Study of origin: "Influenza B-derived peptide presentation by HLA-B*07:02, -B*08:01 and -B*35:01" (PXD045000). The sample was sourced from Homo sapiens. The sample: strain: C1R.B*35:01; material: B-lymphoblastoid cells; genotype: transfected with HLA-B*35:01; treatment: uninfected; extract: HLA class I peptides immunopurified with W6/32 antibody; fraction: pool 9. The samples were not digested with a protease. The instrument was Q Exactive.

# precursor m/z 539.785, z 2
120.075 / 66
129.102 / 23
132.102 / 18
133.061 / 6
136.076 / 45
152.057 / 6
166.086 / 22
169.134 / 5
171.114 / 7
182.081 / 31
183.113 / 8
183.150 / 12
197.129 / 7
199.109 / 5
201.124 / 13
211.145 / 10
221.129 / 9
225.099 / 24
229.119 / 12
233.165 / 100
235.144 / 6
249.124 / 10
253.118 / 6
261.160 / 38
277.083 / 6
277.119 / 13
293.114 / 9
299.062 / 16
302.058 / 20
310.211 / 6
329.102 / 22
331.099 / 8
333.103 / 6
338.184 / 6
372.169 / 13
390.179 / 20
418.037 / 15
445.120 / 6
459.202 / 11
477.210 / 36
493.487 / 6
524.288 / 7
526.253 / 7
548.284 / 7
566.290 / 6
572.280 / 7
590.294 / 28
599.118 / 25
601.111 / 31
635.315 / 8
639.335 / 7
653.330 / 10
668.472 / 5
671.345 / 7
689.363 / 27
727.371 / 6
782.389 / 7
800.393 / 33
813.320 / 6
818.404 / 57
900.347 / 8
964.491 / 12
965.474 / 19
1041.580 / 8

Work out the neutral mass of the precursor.
By the relation M = (m/z − 1.00728) × 2, M is 1077.555 Da.

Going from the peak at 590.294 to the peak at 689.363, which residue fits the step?
The step is 99.069; valine (V) has residue mass 99.068 and matches it.

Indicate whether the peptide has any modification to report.
No modification to report.

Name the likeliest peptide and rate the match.
LFEVISHSF
Confidence: 0.99
Lower-ranked matches: none in contention

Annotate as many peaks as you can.
a2 233.165, y7 818.404, b2 261.160, y4 477.210, y7-H2O 800.393, y5 590.294, y6 689.363, SH internal 225.099, y1 166.086, y3 390.179, y8 965.474, IS internal 201.124, FE internal 277.119, y3-H2O 372.169, EV internal 229.119, y4-H2O 459.202, FE-CO internal 249.124, IS-H2O internal 183.113, y5-H2O 572.280, y2 253.118, ISH internal 338.184

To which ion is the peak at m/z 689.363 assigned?
Identity of m/z 689.363: y6 - the last 6 residues (VISHSF), charge 1+.

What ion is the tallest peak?
The identity of the m/z 233.165 peak is a2: the first 2 residues (LF), charge 1+, minus CO.